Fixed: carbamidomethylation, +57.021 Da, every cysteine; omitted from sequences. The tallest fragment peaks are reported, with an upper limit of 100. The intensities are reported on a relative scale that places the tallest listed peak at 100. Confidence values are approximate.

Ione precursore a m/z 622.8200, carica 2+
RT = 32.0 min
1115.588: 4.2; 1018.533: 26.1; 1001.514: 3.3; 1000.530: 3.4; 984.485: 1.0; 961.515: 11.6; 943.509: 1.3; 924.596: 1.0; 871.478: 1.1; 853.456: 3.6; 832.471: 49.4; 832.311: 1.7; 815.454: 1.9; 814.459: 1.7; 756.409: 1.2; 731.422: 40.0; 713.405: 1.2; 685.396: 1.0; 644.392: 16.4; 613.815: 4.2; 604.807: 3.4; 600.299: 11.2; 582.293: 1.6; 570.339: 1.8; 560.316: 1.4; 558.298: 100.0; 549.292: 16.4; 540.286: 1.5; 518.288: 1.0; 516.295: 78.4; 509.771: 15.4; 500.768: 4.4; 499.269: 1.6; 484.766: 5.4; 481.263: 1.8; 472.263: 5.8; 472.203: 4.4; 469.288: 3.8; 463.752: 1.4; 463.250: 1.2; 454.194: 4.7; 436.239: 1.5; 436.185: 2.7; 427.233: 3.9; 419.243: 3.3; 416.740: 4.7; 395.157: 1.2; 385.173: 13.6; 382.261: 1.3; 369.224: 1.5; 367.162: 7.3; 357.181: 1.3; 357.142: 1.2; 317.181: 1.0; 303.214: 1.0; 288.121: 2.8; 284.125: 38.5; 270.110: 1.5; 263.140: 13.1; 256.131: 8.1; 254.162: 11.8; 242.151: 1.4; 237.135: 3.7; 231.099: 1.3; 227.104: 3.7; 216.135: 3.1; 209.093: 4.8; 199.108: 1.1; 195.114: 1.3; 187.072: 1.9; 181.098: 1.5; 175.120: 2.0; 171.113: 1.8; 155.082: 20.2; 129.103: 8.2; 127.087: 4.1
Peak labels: 127.09 int. PG-CO; 155.08 int. PG; 187.07 int. GE; 199.11 a2; 209.09 b2-H2O; 216.14 int. SK; 227.10 b2; 231.10 int. ET; 254.16 int. PR; 256.13 a3; 263.14 y2; 270.11 int. GET-H2O; 284.13 b3; 288.12 int. GET; 317.18 int. TSK; 382.26 int. KPR; 385.17 int. PGET; 395.16 b4-H2O; 416.74 y7++; 419.24 y3; 469.29 int. SKPR; 472.20 int. PGETS; 481.26 y8++; 499.27 y4-NH3; 500.77 y9-H2O++; 509.77 y9++; 516.30 y4; 540.29 b10++; 549.29 y10-H2O++; 558.30 y10++; 600.30 int. PGETSK; 613.82 parent-H2O++; 644.39 y5; 731.42 y6; 814.46 y7-H2O; 832.47 y7; 943.51 y8-H2O; 961.52 y8; 1000.53 y9-H2O; 1001.51 y9-NH3; 1018.53 y9; 1115.59 y10
Sequence: (ac)-SPGETSKPRPF (very high)
Modified residues: acetylation on the N-terminus; From protein: NSFL1 cofactor p47 (NSFL1C, Q9UNZ2); Precursor neutral mass: 1243.625 Da; Residues whose order the peaks leave open: none

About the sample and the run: The sample was sourced from Homo sapiens. The method of fragmentation was HCD.